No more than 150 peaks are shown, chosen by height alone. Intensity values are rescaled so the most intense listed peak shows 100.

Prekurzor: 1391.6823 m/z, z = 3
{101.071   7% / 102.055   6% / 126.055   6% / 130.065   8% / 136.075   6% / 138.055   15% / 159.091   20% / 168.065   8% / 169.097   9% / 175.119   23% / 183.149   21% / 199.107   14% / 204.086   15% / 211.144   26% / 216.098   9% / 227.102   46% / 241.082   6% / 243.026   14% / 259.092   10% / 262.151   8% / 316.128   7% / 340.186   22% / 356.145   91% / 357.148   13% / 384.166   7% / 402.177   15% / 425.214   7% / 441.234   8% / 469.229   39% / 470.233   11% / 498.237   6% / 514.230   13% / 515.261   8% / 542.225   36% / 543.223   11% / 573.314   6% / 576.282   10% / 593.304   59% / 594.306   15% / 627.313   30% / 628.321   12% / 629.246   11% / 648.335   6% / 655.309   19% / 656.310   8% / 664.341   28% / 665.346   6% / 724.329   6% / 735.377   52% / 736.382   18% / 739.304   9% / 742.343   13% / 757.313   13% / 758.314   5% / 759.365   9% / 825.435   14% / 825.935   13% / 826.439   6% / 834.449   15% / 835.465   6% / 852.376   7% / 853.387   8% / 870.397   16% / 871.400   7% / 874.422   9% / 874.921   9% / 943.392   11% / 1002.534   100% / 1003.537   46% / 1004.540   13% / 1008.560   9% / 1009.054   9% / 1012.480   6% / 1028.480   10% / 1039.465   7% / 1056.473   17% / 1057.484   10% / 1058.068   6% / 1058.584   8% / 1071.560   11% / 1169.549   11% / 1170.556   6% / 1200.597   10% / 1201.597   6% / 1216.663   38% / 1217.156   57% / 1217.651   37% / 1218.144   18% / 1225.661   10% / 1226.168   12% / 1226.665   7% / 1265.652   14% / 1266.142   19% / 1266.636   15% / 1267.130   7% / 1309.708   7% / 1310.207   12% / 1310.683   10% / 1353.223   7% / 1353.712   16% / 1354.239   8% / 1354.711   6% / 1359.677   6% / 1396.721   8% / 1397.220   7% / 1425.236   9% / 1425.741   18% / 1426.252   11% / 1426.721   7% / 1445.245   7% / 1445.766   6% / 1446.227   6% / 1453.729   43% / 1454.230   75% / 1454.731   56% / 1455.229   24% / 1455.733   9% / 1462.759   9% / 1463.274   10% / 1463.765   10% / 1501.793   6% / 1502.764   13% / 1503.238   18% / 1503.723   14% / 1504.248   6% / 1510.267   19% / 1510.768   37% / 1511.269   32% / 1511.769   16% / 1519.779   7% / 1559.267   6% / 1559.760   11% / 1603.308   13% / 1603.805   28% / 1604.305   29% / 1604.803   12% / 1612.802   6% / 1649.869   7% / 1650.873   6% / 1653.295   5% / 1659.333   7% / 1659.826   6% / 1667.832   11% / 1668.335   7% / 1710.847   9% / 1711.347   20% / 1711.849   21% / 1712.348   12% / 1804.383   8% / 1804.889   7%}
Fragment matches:
1002.534  y10
356.145  int. PEE
593.304  y5
1217.156  y24-98(2+) isotope
735.377  y7
1003.537  y10 isotope
227.102  int. PE
469.229  b4
1216.663  y24-98(2+)
1217.651  y24-98(2+) 2nd isotope
542.225  int. PEEW
627.313  a5
664.341  y6
211.144  b2
175.119  y1
340.186  b3
183.149  a2
159.091  imm. W
655.309  b5
736.382  y7 isotope
1218.144  y24-98(2+) 3rd isotope
1425.741  y28-98(2+) isotope
1056.473  b8
1353.712  y26-98(2+) isotope
870.397  b7
834.449  y8
594.306  y5 isotope
402.177  int. WSQ
199.107  int. PE-28
825.435  y17-98(2+)
1265.652  y24(2+)
757.313  int. PEEWSQ
825.935  y17-98(2+) isotope
357.148  int. PEE isotope
1004.540  y10 2nd isotope
1502.764  b27(2+)
742.343  b6
1310.207  y25-98(2+) isotope
628.321  a5 isotope
1071.560  y11-98
470.233  b4 isotope
1559.760  y30(2+) isotope
1426.252  y28-98(2+) 2nd isotope
543.223  int. PEEW isotope
1200.597  y12-98
1057.484  b8 isotope
259.092  int. EE
1028.480  a8
576.282  y5-17
1425.236  y28-98(2+)
1009.054  y20-98(2+) isotope
216.098  int. SQ
169.097  int. PA
874.422  y17(2+)
874.921  y17(2+) isotope
1008.560  y20-98(2+)
262.151  y2
515.261  int. SQWL
441.234  a4
656.310  b5 isotope
1396.721  y27-98(2+)
425.214  y3
1397.220  y27-98(2+) isotope
101.071  imm. Q
384.166  int. WSQ-18
871.400  b7 isotope
316.128  int. EW
1309.708  y25-98(2+)
1353.223  y26-98(2+)
1649.869  y17-98
665.346  y6 isotope
102.055  imm. E
724.329  b6-18
573.314  int. PGYVR
826.439  y17-98(2+) 2nd isotope
1559.267  y30(2+)
136.075  imm. Y
1650.873  y17-98 isotope
241.082  int. EE-18
1201.597  y12-98 isotope
758.314  int. PEEWSQ isotope
Likeliest peptide: LPEEWSQWLGGSSWPGYVRPLPPAAIES[Phospho]PAVAAPAYSR [high, 99%]
Mods: phosphorylation on S28; Calculated monoisotopic mass: 4172.0197 Da; Intensity explained: 61%; Neutral mass: 4172.025 Da; Residues the ladder does not order: L1-P2, L9-W14, P15-L21, P22-E27, P29-A30, P34-A35

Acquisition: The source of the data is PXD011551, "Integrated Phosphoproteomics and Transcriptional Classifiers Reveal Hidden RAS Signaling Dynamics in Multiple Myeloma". The sample derives from Homo sapiens. Cells lysed in guanidine HCl, trypsin digested, desalted on C18, phosphopeptides enriched by Fe3+-IMAC; nanoLC 3.5 h gradient on C18, Q Exactive Plus, data-dependent HCD, label-free. Sample conditions: health: multiple myeloma; strain: AMO-1; extract: phosphopeptide enrichment (Fe3+-IMAC). Proteins were proteolysed with trypsin. Precursors were fragmented using HCD; instrument: Q Exactive Plus.